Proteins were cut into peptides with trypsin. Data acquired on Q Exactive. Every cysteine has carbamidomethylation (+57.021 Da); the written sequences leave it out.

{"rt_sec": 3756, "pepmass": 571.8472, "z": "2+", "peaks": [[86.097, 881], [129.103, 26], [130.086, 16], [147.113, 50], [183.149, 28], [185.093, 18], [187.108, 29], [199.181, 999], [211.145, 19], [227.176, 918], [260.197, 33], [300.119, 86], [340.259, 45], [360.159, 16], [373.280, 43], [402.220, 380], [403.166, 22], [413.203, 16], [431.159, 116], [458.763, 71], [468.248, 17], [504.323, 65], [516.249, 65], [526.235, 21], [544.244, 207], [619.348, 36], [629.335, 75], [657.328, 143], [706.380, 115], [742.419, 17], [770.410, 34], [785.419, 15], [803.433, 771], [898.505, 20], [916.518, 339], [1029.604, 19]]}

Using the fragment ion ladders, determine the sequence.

At charge 2+, a precursor m/z of 571.8472 gives a neutral mass of 1141.680 Da.

From the C-terminus, the y series, with water plus one proton (19.018) as its origin:
y1 147.113: +128.095 = K
y2 260.197: +113.084 = L/I
y3 373.280: +113.083 = L/I
y4 504.323: +131.043 = M
y5 619.348: +115.025 = D
y6 706.380: +87.032 = S
y7 803.433: +97.053 = P
y8 916.518: +113.085 = L/I
y9 1029.604: +113.086 = L/I
Spacing between the final y ion and MH+: 113.08 = L/I

b-ion series, N-terminus onward, starting at 1.007 (a proton):
b2 227.176: +226.169 = perhaps L/I + L/I
b3 340.259: +113.083 = L/I
b(n) 770.410: +430.151 = a stretch that the mass alone does not identify
Gap from the last b ion to MH+ - H2O: 354.27 = a stretch that the mass alone does not identify

Result: LILPSDMLLK, 1141.678 Da (calculated). Caveat: nothing in these steps tells L from I.

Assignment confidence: confident
Ion assignments: 86.097 -> L/I immonium | 129.103 -> y(1)-H2O | 130.086 -> y(1)-NH3 | 147.113 -> y(1) | 183.149 -> int LP-CO | 185.093 -> int PS | 199.181 -> a(2) | 211.145 -> int LP | 227.176 -> b(2) | 260.197 -> y(2) | 300.119 -> int PSD | 340.259 -> b(3) | 360.159 -> int DML | 373.280 -> y(3) | 402.220 -> y(7)++ | 413.203 -> int LPSD | 431.159 -> int PSDM | 458.763 -> y(8)++ | 504.323 -> y(4) | 544.244 -> int PSDML | 619.348 -> y(5) | 657.328 -> int PSDMLL | 706.380 -> y(6) | 742.419 -> a(7) | 770.410 -> b(7) | 785.419 -> y(7)-H2O | 803.433 -> y(7) | 898.505 -> y(8)-H2O | 916.518 -> y(8) | 1029.604 -> y(9)